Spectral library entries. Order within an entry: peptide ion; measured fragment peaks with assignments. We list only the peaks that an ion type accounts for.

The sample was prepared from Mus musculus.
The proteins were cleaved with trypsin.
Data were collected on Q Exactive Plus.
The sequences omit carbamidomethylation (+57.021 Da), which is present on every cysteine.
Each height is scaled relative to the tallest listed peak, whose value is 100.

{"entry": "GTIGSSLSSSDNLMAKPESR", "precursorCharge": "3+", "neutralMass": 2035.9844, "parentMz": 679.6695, "moz": [175.119, 254.148, 262.150, 311.168, 488.242, 523.277, 667.821, 670.351, 687.377, 711.339, 767.880, 818.417, 854.910, 883.421, 1160.565, 1334.639, 1421.658], "relInt": [51, 12, 31, 9, 100, 10, 13, 85, 40, 54, 11, 54, 14, 37, 10, 15, 12], "label": ["y1", "b3-18", "y2", "b4-18", "y4", "y9(2+)", "y12(2+)", "y6-17", "y6", "y13(2+)", "y14(2+)", "y7", "y16(2+)", "y17(2+)", "y10", "y12", "b15"]}
Probability: 0.98

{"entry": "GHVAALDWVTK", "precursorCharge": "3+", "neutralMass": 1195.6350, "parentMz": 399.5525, "moz": [84.081, 86.097, 88.040, 110.071, 129.102, 130.086, 147.112, 159.091, 183.101, 195.086, 230.150, 248.160, 258.644, 294.155, 347.228, 365.193, 408.234, 436.230, 533.309, 549.312, 648.331], "relInt": [21, 100, 12, 14, 23, 16, 26, 35, 7, 26, 6, 27, 11, 25, 27, 20, 7, 38, 13, 7, 17], "label": ["imm. K-17", "imm. L/I", "imm. D", "imm. H", "y1-18", "y1-17", "y1", "imm. W", "b4(2+)", "b2", "y2-18", "y2", "y4-17(2+)", "b3", "y3", "b4", "a5", "b5", "y4", "b6", "y5"]}
Probability: 0.99